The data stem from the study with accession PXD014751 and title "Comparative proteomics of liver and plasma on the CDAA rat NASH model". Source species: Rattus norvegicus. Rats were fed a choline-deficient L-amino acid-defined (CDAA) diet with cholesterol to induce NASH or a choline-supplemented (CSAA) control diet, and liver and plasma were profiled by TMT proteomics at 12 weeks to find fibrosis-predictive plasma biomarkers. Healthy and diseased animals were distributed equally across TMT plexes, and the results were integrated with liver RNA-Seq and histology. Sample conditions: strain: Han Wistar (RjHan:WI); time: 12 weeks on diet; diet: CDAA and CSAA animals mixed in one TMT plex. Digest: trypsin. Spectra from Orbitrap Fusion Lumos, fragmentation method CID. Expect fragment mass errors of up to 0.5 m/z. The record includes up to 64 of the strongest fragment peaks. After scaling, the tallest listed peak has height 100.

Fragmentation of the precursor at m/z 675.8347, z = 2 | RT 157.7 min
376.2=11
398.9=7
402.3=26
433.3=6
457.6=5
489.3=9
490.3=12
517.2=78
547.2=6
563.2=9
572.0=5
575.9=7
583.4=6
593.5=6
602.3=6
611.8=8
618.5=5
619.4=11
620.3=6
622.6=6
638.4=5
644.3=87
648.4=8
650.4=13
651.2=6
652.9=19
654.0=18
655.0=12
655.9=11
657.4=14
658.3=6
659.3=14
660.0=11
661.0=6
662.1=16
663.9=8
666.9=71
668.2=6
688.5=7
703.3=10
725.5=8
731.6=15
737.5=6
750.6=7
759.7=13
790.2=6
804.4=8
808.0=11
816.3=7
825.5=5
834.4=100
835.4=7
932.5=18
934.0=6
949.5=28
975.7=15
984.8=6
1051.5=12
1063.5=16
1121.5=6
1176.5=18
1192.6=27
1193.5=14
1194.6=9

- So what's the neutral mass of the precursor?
  Applying (m/z − 1.00728) × 2 yields 1349.655 Da.

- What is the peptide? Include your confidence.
  1. (tmt)-GDDWTQMLR - firm

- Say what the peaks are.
  402.3,b(2)
489.3,a(3)
517.2,b(3)
648.4,y(5)
666.9,prec-H2O^2+
703.3,b(4)
804.4,b(5)
834.4,y(6)
835.4,y(6) iso1
932.5,b(6)
949.5,y(7)
1063.5,b(7)
1176.5,b(8)

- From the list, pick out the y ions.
  y5, y6 and y7.